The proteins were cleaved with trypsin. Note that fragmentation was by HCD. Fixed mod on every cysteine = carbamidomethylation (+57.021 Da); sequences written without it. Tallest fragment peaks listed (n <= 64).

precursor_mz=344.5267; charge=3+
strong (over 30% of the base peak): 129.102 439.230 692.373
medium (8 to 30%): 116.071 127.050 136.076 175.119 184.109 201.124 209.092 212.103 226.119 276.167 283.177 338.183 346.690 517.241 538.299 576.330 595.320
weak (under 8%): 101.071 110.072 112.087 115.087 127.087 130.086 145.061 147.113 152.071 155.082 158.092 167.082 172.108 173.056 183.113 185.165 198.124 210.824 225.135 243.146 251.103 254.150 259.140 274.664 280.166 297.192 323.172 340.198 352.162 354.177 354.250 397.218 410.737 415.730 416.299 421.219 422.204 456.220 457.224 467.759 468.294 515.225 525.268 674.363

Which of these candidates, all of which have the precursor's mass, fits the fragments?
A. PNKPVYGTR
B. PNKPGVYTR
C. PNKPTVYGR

B, i.e. PNKPGVYTR. Totals of matched b and y ions: 9 for A, 11 for B and 9 for C.

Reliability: 0.99
Peak annotations: R-17 immonium at 112.087; internal PG-28 at 127.087; Y immonium at 136.076; internal PG at 155.082; y1-17 at 158.092; y1 at 175.119; a2 at 184.109; b2 at 212.103; internal NK at 243.146; internal PGV at 254.150; y2-17 at 259.140; y2 at 276.167; internal KPG at 283.177; b3-17 at 323.172; b3 at 340.198; y6^2 at 346.690; internal NKPG at 397.218; y7^2 at 410.737; y3-18 at 421.219; y3-17 at 422.204; y3 at 439.230; y8^2 at 467.759; y4 at 538.299; y5 at 595.320; y6-18 at 674.363; y6 at 692.373